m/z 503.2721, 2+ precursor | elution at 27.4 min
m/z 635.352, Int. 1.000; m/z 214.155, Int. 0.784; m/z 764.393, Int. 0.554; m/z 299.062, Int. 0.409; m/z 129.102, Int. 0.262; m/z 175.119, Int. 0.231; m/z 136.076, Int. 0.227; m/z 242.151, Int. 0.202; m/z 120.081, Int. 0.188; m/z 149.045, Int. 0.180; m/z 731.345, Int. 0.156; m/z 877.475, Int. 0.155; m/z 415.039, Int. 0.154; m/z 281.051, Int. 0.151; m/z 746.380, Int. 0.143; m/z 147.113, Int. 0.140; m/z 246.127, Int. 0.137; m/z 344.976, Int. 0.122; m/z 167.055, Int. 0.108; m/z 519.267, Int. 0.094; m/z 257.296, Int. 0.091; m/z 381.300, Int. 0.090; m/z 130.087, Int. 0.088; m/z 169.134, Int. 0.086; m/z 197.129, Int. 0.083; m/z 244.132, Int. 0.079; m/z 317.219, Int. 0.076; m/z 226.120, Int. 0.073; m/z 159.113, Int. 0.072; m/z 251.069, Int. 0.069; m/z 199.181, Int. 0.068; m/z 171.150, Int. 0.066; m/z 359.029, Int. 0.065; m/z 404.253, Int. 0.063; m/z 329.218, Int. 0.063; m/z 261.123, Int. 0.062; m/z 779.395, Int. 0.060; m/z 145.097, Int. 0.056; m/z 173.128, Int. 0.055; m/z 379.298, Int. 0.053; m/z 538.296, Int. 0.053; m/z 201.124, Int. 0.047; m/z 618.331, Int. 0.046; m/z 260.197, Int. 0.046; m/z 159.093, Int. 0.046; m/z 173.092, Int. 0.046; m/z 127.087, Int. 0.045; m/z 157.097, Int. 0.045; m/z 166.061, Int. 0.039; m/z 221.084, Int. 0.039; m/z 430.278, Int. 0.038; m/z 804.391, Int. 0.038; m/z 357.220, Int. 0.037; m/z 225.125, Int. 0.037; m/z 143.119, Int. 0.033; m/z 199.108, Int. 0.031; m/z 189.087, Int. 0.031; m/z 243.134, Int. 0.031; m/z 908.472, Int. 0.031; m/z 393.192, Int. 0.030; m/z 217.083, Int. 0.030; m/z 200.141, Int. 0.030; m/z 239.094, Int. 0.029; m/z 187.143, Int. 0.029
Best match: (+57.02)-ALEPYISR (strong, 85%); else other (very weak, 15%)
Elemental formula: C45H72N12O14
Calculated mass: 1004.5291 Da
Source protein: Collagen alpha-3(IV) chain (COL4A3, Q01955)
Fragment ions:
m/z 635.352, Int. 1.000 = y5; m/z 214.155, Int. 0.784 = a2; m/z 764.393, Int. 0.554 = y6; m/z 299.062, Int. 0.409 = ?; m/z 129.102, Int. 0.262 = ?; m/z 175.119, Int. 0.231 = y1; m/z 136.076, Int. 0.227 = Y immonium; m/z 242.151, Int. 0.202 = b2; m/z 120.081, Int. 0.188 = ?; m/z 149.045, Int. 0.180 = ?; m/z 731.345, Int. 0.156 = ?; m/z 877.475, Int. 0.155 = y7; m/z 415.039, Int. 0.154 = ?; m/z 281.051, Int. 0.151 = ?; m/z 746.380, Int. 0.143 = y6-H2O; m/z 147.113, Int. 0.140 = ?; m/z 246.127, Int. 0.137 = ?; m/z 344.976, Int. 0.122 = ?; m/z 167.055, Int. 0.108 = ?; m/z 519.267, Int. 0.094 = ?; m/z 257.296, Int. 0.091 = ?; m/z 381.300, Int. 0.090 = ?; m/z 130.087, Int. 0.088 = ?; m/z 169.134, Int. 0.086 = ?; m/z 197.129, Int. 0.083 = ?; m/z 244.132, Int. 0.079 = ?; m/z 317.219, Int. 0.076 = ?; m/z 226.120, Int. 0.073 = ?; m/z 159.113, Int. 0.072 = ?; m/z 251.069, Int. 0.069 = ?; m/z 199.181, Int. 0.068 = ?; m/z 171.150, Int. 0.066 = ?; m/z 359.029, Int. 0.065 = ?; m/z 404.253, Int. 0.063 = ?; m/z 329.218, Int. 0.063 = ?; m/z 261.123, Int. 0.062 = int(PY); m/z 779.395, Int. 0.060 = ?; m/z 145.097, Int. 0.056 = ?; m/z 173.128, Int. 0.055 = int(IS-CO); m/z 379.298, Int. 0.053 = ?; m/z 538.296, Int. 0.053 = y4; m/z 201.124, Int. 0.047 = int(IS); m/z 618.331, Int. 0.046 = y5-NH3; m/z 260.197, Int. 0.046 = ?; m/z 159.093, Int. 0.046 = ?; m/z 173.092, Int. 0.046 = ?; m/z 127.087, Int. 0.045 = ?; m/z 157.097, Int. 0.045 = ?; m/z 166.061, Int. 0.039 = ?; m/z 221.084, Int. 0.039 = ?; m/z 430.278, Int. 0.038 = ?; m/z 804.391, Int. 0.038 = ?; m/z 357.220, Int. 0.037 = y3-H2O; m/z 225.125, Int. 0.037 = int(LE-H2O); m/z 143.119, Int. 0.033 = ?; m/z 199.108, Int. 0.031 = ?; m/z 189.087, Int. 0.031 = ?; m/z 243.134, Int. 0.031 = int(LE); m/z 908.472, Int. 0.031 = ?; m/z 393.192, Int. 0.030 = ?; m/z 217.083, Int. 0.030 = ?; m/z 200.141, Int. 0.030 = ?; m/z 239.094, Int. 0.029 = ?; m/z 187.143, Int. 0.029 = ?

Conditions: The sample comes from Homo sapiens. Sample conditions: material: laser-microdissected glomeruli (FFPE kidney biopsy). Proteins were subjected to digestion with trypsin.